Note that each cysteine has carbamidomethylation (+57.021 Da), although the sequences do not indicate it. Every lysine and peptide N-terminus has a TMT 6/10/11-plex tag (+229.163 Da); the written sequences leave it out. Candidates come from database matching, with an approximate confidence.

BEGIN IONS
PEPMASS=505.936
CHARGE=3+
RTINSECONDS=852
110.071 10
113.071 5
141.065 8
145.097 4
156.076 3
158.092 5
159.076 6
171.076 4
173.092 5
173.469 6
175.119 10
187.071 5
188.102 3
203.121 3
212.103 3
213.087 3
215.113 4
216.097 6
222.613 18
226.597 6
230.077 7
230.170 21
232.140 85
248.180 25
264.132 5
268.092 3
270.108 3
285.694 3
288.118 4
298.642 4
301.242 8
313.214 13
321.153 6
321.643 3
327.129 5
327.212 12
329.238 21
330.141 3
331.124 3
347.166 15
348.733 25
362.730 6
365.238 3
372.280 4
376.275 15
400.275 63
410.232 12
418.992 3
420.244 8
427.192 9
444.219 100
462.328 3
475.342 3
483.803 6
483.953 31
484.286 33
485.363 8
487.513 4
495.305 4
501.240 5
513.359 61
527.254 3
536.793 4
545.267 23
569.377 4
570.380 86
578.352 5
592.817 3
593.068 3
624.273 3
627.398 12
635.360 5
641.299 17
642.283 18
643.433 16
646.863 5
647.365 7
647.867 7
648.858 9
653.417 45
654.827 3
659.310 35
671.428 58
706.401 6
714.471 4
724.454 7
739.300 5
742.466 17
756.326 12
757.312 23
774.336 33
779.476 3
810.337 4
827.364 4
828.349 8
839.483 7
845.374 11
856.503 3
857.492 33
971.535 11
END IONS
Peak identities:
ion	m/z
int(GT-H2O)	141.065
int(TA-CO)	145.097
y1-NH3	158.092
int(GT)	159.076
int(TA)	173.092
y1	175.119
int(AD)	187.071
int(NT-CO)	188.102
int(PD)	213.087
y2-NH3	215.113
int(NT)	216.097
y4 2+	222.613
int(DN)	230.077
whole tag	230.170
y2	232.140
y5-H2O 2+	264.132
int(PDG)	270.108
int(TAD)	288.118
a1	301.242
y6-H2O 2+	321.153
y6-NH3 2+	321.643
b1	329.238
y3-NH3	330.141
int(DNT)	331.124
y3	347.166
a2	372.280
b2	400.275
y4-NH3	427.192
y4	444.219
a3	485.363
b3	513.359
y5-H2O	527.254
y5	545.267
b4	570.380
y6-H2O	641.299
y6-NH3	642.283
a5	643.433
b5-H2O	653.417
y6	659.310
b5	671.428
a6	714.471
b6-H2O	724.454
b6	742.466
y7-H2O	756.326
y7-NH3	757.312
y7	774.336
y8-H2O	827.364
y8-NH3	828.349
b7-H2O	839.483
y8	845.374
b7	857.492
b8	971.535
Proposed peptides:
1. VALGTADNTPDGR (confidence 99%)
Modified residues: only the fixed ones
Molecular formula: C60[13C]4H107N18[15N]O23
Intensity explained: 73%
Backbone bonds with an ion: 12 of 12
Protein: Putative pre-mRNA splicing factor (CTHT_0011550, G0S0X2)
Measured neutral mass: 1514.786 Da

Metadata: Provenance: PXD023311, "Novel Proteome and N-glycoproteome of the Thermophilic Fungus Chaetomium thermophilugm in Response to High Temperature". Species sampled: Thermochaetoides thermophila. The sample: strain: CGMCC 3.17990; material: mycelium; medium: CCM medium; time: 3 days growth; temperature: 30, 50 and 55 °C mixed in one TMT set; fraction: 10. Proteins were digested with trypsin. Fragmentation was carried out by HCD, with Q Exactive Plus as the instrument.